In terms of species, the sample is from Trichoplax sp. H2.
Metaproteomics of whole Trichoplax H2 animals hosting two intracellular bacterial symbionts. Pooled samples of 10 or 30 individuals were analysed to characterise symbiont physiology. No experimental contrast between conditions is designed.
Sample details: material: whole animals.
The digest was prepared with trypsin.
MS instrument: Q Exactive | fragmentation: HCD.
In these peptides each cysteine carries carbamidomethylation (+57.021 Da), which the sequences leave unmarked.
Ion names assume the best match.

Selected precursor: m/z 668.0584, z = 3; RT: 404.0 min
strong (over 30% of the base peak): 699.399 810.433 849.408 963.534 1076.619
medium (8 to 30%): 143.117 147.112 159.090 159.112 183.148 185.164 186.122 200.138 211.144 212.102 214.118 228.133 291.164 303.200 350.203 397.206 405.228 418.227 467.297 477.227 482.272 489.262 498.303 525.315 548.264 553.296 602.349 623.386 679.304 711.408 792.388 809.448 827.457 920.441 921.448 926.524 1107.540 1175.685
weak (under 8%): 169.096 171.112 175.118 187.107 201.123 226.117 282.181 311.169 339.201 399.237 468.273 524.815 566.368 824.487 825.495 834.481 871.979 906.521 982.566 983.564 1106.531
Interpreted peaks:
143.117,internal GL-CO
147.112,y1
159.090,W immonium
169.096,b2-NH3
171.112,internal GL
183.148,internal PI-CO
186.122,b2
200.138,internal VQ-CO
211.144,internal PI
226.117,internal QP
228.133,internal VQ
282.181,internal PAI
303.200,y3
339.201,internal QPI
350.203,y7^2+
397.206,internal PIAD
405.228,y8-H2O^2+
418.227,y4
467.297,b5
482.272,b10^2+
489.262,y5
553.296,internal PIADGV
566.368,b6
602.349,y6
623.386,b7
699.399,y7
809.448,y8-H2O
810.433,y8-NH3
827.457,y8
906.521,b9
926.524,y9
963.534,b10
1076.619,b11
1175.685,b12
Assignment: KGPAIVGPWGLVQPIADGVK - 90%
Theoretical neutral mass: 2001.1411 Da
Mass error: +6.1 ppm
Intensity explained: 63%
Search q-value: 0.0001
Protein match: NADH-ubiquinone oxidoreductase chain 1 (nad1, Q1AGX4)
Precursor neutral mass: 2001.153 Da
Further peaks fit a co-eluting peptide: GKGGVVVNLASVAGLMAGEGSK (3+), giving y3 291.164, y5 477.227, b6 498.303, y6 548.264, y7 679.304, b8 711.408, y8 792.388, y9 849.408, y10 920.441, b11 982.566